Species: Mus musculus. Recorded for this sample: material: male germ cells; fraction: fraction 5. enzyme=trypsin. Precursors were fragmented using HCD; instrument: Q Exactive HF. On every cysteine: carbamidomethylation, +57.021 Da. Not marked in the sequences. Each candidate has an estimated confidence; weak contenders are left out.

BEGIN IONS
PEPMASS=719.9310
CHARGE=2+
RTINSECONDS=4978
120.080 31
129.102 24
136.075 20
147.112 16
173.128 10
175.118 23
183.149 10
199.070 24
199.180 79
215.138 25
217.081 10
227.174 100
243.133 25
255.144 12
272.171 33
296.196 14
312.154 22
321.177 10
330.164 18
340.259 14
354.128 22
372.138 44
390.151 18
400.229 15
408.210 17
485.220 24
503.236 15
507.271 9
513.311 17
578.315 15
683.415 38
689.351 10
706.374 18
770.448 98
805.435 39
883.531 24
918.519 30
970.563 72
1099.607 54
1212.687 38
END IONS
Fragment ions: y1 175.118 | y2 272.171 | y3 400.229 | y4 513.311 | y6 683.415 | y7 770.448 | y8 883.531 | y9 970.563 | y10 1099.607 | y11 1212.687 | b2 227.174 | b3 340.259 | y2-NH3 255.144 | a2 199.180 | internal ES-H2O 199.070 | internal LE-CO 215.138 | internal ES 217.081 | internal LE 243.133 | internal LES-H2O 312.154 | internal LES 330.164
Putative peptide: LLLESISGLLQPR
Confidence: high, 99%
PTMs: none; Chemical formula: C65H115N17O19; Calculated monoisotopic mass: 1437.8555 Da; Mass error: -5.6 ppm; Neutral mass: 1437.847 Da